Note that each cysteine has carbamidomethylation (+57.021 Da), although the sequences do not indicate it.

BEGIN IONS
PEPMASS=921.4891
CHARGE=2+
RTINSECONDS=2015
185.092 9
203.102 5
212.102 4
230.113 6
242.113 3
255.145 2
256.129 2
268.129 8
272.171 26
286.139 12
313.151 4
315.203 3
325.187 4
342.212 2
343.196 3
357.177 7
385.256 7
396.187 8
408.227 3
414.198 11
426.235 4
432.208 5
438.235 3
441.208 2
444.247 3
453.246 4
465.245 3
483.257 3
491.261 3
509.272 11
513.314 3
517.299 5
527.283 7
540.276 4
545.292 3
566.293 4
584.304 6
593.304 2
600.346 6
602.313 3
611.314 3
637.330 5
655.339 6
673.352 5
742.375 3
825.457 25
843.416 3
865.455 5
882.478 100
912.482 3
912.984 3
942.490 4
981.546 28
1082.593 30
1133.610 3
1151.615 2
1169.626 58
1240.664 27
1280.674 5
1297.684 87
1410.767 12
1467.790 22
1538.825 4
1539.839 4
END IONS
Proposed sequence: TTTAGLGASTVGPQSQLPR (confident, 99%)
Mods: none
Molecular formula: C77H132N24O28
Theoretical neutral mass: 1840.9643 Da
Mass error: -0.3 ppm
Intensity explained: 86%
Backbone bonds with an ion: 15 of 18
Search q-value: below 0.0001
Organism: Chaetomium thermophilum
Stretches of unproven order: P13-Q14, P18-R19
Fragment ions: 882.478: y(8), 1297.684: y(13), 1169.626: y(11), 1082.593: y(10), 981.546: y(9), 1240.664: y(12), 272.171: y(2), 825.457: y(7), 1467.790: y(15), 286.139: b(3)-H2O, 1410.767: y(14), 414.198: b(5)-H2O, 185.092: b(2)-H2O, 527.283: b(6)-H2O, 385.256: y(3), 357.177: b(4)-H2O, 230.113: TAG internal, 655.339: b(8)-H2O, 600.346: y(5), 584.304: b(7)-H2O, 517.299: a(6), 432.208: b(5), 673.352: b(8), 865.455: y(8)-NH3, 203.102: b(2), 426.235: SQLP internal, 1539.839: y(16) iso1, 1538.825: y(16), 942.490: b(11)-H2O, 212.102: TAG-H2O internal, 313.151: PQS internal, 545.292: b(6), 912.984: prec-H2O(2+) iso1, 513.314: y(4), 343.196: TAGL internal, 742.375: b(9)-H2O, 912.482: prec-H2O(2+), 843.416: b(10)-H2O, 602.313: b(7), 441.208: PQSQ internal, 255.145: y(2)-NH3, 1151.615: y(11)-H2O

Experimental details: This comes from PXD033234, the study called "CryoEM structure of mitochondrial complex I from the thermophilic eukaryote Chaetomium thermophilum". Origin (species): Thermochaetoides thermophila. Sample conditions: material: purified mitochondrial complex I. Enzymatic digestion was performed using trypsin. Acquired on Orbitrap Fusion Lumos with HCD.